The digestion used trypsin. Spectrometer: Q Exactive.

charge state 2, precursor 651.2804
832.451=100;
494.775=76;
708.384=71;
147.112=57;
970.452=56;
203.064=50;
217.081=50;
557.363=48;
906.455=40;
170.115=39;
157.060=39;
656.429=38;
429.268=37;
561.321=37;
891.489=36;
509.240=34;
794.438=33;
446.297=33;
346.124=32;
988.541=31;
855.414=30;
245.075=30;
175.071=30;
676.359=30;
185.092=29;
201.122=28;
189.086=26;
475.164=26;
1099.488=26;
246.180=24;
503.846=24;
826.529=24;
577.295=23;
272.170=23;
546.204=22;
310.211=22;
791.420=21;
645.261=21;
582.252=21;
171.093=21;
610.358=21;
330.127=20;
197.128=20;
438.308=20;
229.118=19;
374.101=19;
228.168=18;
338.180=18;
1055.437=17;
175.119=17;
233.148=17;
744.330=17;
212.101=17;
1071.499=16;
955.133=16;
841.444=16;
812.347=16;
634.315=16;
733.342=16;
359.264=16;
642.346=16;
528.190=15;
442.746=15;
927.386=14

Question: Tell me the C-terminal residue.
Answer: That is lysine (K).

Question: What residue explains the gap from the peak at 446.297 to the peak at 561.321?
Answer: Peak-to-peak difference 115.024; matches aspartate (D), residue mass 115.027.

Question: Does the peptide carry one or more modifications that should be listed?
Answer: Yes. Modification list: oxidation on M5.

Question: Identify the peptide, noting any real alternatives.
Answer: SDEDM[Oxidation]FDSIVK (0.99)

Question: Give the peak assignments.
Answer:
y6 708.384
y1 147.112
y8 970.452
b2 203.064
y8-CH4SO 906.455
y4-NH3 429.268
y5 561.321
y4 446.297
y7 855.414
a2 175.071
y9 1099.488
y2 246.180
y7-CH4SO 791.420
y2-H2O 228.168
y3 359.264